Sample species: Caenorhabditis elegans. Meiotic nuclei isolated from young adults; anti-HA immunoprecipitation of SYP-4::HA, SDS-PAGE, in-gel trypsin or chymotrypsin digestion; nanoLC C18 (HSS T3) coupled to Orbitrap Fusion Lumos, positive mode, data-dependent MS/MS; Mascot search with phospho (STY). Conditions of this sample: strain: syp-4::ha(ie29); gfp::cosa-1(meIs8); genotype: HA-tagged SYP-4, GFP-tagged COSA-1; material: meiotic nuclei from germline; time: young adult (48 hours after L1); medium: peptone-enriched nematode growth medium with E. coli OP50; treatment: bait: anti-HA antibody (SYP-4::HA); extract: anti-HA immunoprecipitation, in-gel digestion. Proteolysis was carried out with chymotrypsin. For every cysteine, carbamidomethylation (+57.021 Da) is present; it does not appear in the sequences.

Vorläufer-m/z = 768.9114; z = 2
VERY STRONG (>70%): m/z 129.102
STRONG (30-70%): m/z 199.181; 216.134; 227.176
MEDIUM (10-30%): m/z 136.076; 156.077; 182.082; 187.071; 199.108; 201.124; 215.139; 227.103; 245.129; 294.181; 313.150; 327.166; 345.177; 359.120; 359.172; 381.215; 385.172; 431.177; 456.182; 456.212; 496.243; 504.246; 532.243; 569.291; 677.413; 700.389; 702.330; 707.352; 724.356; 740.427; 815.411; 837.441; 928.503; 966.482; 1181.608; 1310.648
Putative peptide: ILESKEIDLDSKF
Assignment confidence: confident, 99%
Theoretical neutral mass: 1535.8083 Da
Error: -0.0 ppm
Share of listed intensity explained: 36%
Backbone bonds with an ion: 9 of 12
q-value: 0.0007
Observed mass: 1535.808 Da
Order taken from the database: S4-K5, K12-F13
Annotated peaks:
y2	294.181
y3	381.215
y4	496.243
y6	724.356
y7	837.441
y8	966.482
y10	1181.608
y11	1310.648
b2	227.176
b6	700.389
b8	928.503
a2	199.181
int. ESK-18	327.166
int. ESK	345.177
int. DLDS	431.177